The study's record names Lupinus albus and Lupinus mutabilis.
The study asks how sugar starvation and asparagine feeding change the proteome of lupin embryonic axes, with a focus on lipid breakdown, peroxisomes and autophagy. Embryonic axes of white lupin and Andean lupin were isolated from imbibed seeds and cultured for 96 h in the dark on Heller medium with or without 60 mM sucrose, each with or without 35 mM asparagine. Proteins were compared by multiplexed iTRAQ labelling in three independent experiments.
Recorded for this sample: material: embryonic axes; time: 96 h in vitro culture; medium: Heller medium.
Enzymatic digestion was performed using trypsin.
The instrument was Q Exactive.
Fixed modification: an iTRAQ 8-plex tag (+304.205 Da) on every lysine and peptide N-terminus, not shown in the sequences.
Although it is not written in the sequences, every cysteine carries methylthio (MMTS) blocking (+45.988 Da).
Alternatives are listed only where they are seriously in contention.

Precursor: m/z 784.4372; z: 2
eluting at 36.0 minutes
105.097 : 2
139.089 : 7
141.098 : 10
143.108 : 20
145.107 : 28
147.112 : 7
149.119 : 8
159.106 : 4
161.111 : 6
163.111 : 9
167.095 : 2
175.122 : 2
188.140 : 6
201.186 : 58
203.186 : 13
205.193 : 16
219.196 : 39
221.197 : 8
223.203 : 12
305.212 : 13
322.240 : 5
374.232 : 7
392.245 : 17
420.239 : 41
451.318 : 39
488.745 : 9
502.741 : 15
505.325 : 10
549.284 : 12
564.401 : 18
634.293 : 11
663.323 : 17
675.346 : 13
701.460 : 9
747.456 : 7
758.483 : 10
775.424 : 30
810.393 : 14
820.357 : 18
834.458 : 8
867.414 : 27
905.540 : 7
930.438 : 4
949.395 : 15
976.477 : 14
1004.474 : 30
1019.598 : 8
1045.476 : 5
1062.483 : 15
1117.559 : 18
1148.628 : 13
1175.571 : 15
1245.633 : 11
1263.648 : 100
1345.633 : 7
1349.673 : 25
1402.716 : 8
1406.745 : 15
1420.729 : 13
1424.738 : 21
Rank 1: DENFGHLK [almost certain]
Elemental formula: C56[13C]14H110N18[15N]2O20 | Theoretical neutral mass: 1566.8616 Da | Share of listed intensity explained: 33% | Backbone bonds with an ion: 7 of 7 | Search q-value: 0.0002
Peak identities: 305.212 cleaved tag, 392.245 a1, 420.239 b1, 451.318 y1, 502.741 b6^2, 549.284 b2, 564.401 y2, 663.323 b3, 701.460 y3, 758.483 y4, 810.393 b4, 867.414 b5, 976.477 a6, 1004.474 b6, 1019.598 y6, 1117.559 b7, 1148.628 y7